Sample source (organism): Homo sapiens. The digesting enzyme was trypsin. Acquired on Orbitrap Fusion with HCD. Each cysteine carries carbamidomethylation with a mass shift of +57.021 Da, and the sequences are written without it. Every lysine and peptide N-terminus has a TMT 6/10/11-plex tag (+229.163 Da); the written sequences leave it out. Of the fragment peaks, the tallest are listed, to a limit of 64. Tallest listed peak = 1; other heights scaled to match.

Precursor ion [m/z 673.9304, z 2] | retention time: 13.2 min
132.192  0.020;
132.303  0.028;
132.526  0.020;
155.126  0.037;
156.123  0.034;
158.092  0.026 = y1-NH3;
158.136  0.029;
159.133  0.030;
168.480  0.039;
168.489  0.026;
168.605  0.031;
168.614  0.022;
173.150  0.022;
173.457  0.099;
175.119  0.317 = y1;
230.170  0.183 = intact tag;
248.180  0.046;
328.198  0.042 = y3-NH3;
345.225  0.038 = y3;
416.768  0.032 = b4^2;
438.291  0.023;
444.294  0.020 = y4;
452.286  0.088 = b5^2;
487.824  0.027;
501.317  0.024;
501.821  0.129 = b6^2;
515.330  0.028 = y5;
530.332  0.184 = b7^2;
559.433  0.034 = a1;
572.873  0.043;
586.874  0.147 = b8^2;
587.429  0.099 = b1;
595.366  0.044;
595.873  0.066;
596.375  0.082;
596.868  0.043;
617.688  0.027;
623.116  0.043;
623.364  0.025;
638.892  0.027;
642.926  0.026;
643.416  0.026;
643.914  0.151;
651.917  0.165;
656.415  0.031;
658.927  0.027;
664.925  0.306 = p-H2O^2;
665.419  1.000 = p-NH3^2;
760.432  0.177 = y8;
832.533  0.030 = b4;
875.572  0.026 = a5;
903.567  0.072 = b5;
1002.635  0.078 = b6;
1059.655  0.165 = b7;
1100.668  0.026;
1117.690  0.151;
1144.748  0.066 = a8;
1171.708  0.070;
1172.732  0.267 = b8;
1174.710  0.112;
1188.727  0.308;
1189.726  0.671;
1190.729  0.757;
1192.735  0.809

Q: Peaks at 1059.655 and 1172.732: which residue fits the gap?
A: A residue mass of 113.084, that of leucine or isoleucine (L/I), matches the observed gap of 113.077.

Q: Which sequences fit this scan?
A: KGSTAVGIR (secure)